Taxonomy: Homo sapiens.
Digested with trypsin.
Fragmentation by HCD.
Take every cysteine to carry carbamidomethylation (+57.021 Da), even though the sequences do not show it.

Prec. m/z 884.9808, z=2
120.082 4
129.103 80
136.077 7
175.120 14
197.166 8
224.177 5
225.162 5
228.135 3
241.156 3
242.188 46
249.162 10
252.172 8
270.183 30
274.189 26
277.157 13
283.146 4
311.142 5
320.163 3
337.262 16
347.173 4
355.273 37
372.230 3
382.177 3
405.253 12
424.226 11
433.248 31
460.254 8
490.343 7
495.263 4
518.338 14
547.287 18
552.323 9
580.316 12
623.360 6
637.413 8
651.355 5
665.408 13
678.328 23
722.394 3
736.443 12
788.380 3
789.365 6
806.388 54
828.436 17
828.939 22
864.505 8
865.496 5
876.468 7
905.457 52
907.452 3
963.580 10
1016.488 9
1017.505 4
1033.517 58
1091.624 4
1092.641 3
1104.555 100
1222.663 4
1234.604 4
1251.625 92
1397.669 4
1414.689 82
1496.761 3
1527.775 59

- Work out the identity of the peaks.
  120.082 imm(F), 136.077 imm(Y), 175.120 y1, 224.177 b2-H2O, 225.162 b2-NH3, 228.135 int QV, 242.188 b2, 249.162 int LY-CO, 274.189 y2, 277.157 int LY, 283.146 int YF-CO, 311.142 int YF, 337.262 b3-H2O, 347.173 int FAQ, 355.273 b3, 382.177 int YFA, 405.253 int KLY, 424.226 int LYF, 460.254 y4, 490.343 a4, 495.263 int LYFA, 518.338 b4, 547.287 y5, 552.323 int KLYF, 637.413 a5, 665.408 b5, 678.328 y6, 736.443 b6, 788.380 y7-H2O, 789.365 y7-NH3, 806.388 y7, 828.436 y14++, 828.939 y14++ isotope, 864.505 b7, 876.468 p-NH3++, 905.457 y8, 963.580 b8, 1016.488 y9-NH3, 1033.517 y9, 1091.624 b9, 1104.555 y10, 1222.663 b10, 1234.604 y11-NH3, 1251.625 y11, 1397.669 y12-NH3, 1414.689 y12, 1527.775 y13

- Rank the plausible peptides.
  LKLYFAQVQMSGEVR (prob. 99%)

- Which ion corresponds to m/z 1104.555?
  You are looking at y10 at m/z 1104.555, which corresponds to the last 10 residues (AQVQMSGEVR), charge 1+.

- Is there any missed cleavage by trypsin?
  1 missed: after K2.

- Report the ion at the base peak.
  m/z 1104.555 is identified as y10, representing the last 10 residues (AQVQMSGEVR), charge 1+.

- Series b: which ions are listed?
  b2, b3, b4, b5, b6, b7, b8, b9 and b10.